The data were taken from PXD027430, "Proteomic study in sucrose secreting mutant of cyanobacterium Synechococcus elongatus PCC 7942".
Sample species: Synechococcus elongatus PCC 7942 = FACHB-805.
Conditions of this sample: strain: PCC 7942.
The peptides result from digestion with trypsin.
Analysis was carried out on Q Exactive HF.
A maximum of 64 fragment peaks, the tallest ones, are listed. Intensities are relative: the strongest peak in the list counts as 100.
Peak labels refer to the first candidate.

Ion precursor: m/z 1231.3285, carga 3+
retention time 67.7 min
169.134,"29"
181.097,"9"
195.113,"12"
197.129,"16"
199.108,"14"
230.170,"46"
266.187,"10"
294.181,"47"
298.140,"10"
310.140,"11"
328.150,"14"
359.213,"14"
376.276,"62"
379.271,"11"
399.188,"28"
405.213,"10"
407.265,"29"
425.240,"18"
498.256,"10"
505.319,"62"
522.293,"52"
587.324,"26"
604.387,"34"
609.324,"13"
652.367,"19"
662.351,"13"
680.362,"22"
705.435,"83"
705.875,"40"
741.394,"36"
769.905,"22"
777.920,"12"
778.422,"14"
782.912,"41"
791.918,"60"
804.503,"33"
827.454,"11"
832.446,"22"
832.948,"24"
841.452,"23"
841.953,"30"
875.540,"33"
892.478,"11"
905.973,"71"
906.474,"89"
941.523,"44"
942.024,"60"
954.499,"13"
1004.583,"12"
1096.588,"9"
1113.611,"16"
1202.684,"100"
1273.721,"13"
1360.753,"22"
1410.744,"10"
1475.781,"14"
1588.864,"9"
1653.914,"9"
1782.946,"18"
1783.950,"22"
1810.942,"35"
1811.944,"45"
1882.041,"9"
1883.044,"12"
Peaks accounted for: 376.276 is y1, 505.319 is y2, 604.387 is y3, 705.435 is y4, 804.503 is y5, 875.540 is y6, 1004.583 is y7, 1202.684 is y9, 1273.721 is y10, 1360.753 is y11, 1475.781 is y12, 1588.864 is y13, 1882.041 is y16, 359.213 is b1, 587.324 is b3, 941.523 is b6, 1113.611 is b8, 1410.744 is b11, 705.875 is b11(2+), 741.394 is b12(2+), 791.918 is b13(2+), 841.452 is b14(2+), 1810.942 is b15, 905.973 is b15(2+), 954.499 is b16(2+), 294.181 is y3-NH3(2+), 827.454 is b5-NH3, 1096.588 is b8-NH3, 782.912 is b13-H2O(2+), 832.446 is b14-H2O(2+), 1782.946 is a15, 169.134 is int. PV-CO, 181.097 is int. TP-H2O, 195.113 is int. PP, 197.129 is int. PV, 199.108 is int. TP, 298.140 is int. PAE, 310.140 is int. PTE-H2O, 328.150 is int. PTE, 399.188 is int. TPAE, 407.265 is int. PPVL, 425.240 is int. PVLD, 498.256 is int. PTEAV, 522.293 is int. PPVLD, 609.324 is int. PPVLDS, 230.170 is intact tag, 832.948 is b14-H2O(2+) iso1, 841.953 is b14(2+) iso1, 906.474 is b15(2+) iso1, 1783.950 is a15 iso1, 1811.944 is b15 iso1, 1883.044 is y16 iso1
Proposed peptide: (+229.16)-EIDRTPATPAEATVEPPVLDSAPTEAVTVEK(+229.16)
Probability correct: 99%
Modifications: a TMT 6/10/11-plex tag on the N-terminus and a TMT 6/10/11-plex tag on K31 | Molecular formula: C156[13C]8H269N37[15N]2O56 | Monoisotopic mass: 3690.9609 Da | Explained intensity: 88% | Organism: Synechococcus elongatus | Neutral mass: 3690.964 Da